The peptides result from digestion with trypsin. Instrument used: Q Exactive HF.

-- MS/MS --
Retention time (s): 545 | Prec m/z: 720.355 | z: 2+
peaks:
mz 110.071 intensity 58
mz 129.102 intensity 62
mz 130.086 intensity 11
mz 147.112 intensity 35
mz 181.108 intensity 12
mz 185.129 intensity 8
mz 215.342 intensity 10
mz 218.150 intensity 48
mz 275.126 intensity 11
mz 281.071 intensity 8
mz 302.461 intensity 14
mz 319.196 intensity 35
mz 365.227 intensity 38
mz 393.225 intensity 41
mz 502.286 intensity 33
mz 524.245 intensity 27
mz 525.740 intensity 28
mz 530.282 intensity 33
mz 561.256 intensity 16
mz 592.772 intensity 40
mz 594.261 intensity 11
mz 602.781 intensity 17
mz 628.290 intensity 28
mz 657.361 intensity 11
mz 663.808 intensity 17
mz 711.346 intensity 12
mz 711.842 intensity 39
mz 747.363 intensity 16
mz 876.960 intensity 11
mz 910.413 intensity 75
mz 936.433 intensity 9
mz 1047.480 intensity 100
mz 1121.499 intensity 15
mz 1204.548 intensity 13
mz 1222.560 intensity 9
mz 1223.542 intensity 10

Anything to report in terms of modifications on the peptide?
None to report.

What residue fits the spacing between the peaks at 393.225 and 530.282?
It works out to 137.057, which fits histidine (H) (residue mass 137.059).

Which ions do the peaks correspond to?
147.112 [y1], 218.150 [y2], 319.196 [y3], 747.363 [y7], 910.413 [y8], 1047.480 [y9], 524.245 [y9(2+)], 592.772 [y10(2+)], 628.290 [y11(2+)], 663.808 [y12(2+)], 185.129 [b2], 393.225 [b4], 530.282 [b5], 936.433 [b8], 525.740 [b9(2+)], 1121.499 [b10], 561.256 [b10(2+)], 1222.560 [b11], 129.102 [y1-18], 130.086 [y1-17], 1204.548 [b11-18], 602.781 [b11-18(2+)], 365.227 [a4], 502.286 [a5], 711.346 [parent-18(2+)], 711.842 [parent-17(2+)], 275.126 [internal HH], 110.071 [Imm-H]

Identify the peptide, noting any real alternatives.
IAAHHYENNATAK
Match confidence: very strong

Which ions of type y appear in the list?
y1, y2, y3, y7, y8, y9, y10, y11 and y12.

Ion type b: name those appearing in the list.
b2, b4, b5, b8, b9, b10 and b11.